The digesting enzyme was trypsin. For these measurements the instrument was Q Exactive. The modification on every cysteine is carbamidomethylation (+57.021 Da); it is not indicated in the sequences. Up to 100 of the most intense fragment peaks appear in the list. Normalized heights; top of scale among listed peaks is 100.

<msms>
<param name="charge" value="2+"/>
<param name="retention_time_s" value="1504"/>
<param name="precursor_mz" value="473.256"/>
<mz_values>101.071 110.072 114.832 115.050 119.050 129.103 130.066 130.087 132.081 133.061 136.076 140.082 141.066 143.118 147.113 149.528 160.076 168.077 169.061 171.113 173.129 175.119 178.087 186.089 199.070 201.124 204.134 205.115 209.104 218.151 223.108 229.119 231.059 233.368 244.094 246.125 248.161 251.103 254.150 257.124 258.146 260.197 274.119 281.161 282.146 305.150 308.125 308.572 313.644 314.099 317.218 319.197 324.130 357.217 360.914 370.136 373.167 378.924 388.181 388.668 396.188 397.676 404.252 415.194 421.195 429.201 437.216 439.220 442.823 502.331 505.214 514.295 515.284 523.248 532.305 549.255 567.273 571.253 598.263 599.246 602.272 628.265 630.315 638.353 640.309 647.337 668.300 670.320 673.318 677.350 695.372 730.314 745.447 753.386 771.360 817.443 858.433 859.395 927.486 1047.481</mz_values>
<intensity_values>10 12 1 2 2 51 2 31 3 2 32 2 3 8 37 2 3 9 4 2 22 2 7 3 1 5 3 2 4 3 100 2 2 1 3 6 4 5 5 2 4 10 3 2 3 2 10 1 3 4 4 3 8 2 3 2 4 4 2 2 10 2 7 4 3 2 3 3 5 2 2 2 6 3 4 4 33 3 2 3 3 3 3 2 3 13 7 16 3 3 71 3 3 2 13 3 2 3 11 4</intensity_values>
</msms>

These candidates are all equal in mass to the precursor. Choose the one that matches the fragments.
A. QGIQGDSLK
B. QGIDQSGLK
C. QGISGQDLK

B - QGIDQSGLK. b and y ions matched: 5 for A, 8 for B and 5 for C.

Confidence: 99%
What each peak is: 147.11 y1, 260.20 y2, 317.22 y3, 404.25 y4, 532.31 y5, 647.34 y6, 817.44 y8, 186.09 b2, 129.10 y1-H2O, 130.09 y1-NH3, 514.30 y5-H2O, 515.28 y5-NH3, 258.15 y5-NH3²⁺, 630.32 y6-NH3, 168.08 b2-H2O, 169.06 b2-NH3, 281.16 b3-H2O, 282.15 b3-NH3, 396.19 b4-H2O, 668.30 b7-H2O, 101.07 a1
Apparently also in the isolation window: HADISSSGLDDTAK, charge 3, m/z 472.89; its peaks: 209.10 b2, 218.15 y2, 319.20 y3, 324.13 b3, 437.22 b4, 549.26 y5